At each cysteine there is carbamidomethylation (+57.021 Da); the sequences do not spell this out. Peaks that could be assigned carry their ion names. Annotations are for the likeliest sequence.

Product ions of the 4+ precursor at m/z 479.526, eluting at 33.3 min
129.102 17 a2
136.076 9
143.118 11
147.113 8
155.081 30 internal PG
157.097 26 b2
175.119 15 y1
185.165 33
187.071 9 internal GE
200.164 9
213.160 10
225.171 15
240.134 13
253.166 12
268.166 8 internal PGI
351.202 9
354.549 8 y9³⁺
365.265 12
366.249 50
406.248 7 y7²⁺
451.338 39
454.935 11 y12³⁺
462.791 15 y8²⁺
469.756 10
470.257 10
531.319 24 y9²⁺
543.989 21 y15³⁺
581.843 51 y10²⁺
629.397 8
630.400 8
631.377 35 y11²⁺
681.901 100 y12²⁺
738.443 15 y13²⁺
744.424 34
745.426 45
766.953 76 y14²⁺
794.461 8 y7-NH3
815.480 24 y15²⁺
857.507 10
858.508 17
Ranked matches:
* VGEPGITVTHLAVNRVPR - 99%
Modifications: none | Formula: C84H143N27O24 | Theoretical neutral mass: 1914.0799 Da | Intensity explained: 57% | Cleavages seen: 11 of 17 | Protein: Transketolase (TKT, P29401) | Taxon: Homo sapiens

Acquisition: The sample under study is from Homo sapiens. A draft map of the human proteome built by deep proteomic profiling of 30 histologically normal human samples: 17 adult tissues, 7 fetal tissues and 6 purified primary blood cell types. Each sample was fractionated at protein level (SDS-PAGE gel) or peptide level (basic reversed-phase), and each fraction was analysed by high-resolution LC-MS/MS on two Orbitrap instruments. The sample: clinical group: histologically normal; time: adult; material: natural killer cells; extract: basic reversed-phase peptide fractionation; method: basic reversed-phase fractionation, LTQ Orbitrap Elite; fraction: 15. Fragmented using HCD.